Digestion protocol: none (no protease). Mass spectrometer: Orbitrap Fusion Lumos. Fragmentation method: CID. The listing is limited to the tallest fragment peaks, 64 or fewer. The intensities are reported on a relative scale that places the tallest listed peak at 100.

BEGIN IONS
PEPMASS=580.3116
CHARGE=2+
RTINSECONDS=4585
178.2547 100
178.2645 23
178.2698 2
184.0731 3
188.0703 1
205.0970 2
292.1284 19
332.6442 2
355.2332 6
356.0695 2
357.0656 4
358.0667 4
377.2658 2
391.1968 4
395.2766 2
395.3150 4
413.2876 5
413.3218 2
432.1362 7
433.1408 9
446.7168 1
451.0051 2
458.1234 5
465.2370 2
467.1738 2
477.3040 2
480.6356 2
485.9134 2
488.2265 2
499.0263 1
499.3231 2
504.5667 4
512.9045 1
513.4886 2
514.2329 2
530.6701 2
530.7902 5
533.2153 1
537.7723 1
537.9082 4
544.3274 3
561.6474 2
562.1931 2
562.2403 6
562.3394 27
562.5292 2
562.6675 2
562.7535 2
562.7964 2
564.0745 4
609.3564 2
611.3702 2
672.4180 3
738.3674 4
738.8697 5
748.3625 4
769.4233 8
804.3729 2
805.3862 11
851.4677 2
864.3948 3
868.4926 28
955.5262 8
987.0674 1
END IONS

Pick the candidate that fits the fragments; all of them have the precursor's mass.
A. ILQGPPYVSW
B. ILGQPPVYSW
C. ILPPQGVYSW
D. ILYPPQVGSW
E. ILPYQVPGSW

It's A: ILQGPPYVSW. Matched b and y ions: 9 for A, 5 for B, 4 for C, 4 for D and 4 for E.

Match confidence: 99%
Peak assignments: 205.10: y1 | 292.13: y2 | 391.20: y3 | 748.36: y6 | 805.39: y7 | 355.23: b3 | 769.42: b7 | 868.49: b8 | 955.53: b9 | 851.47: b8-NH3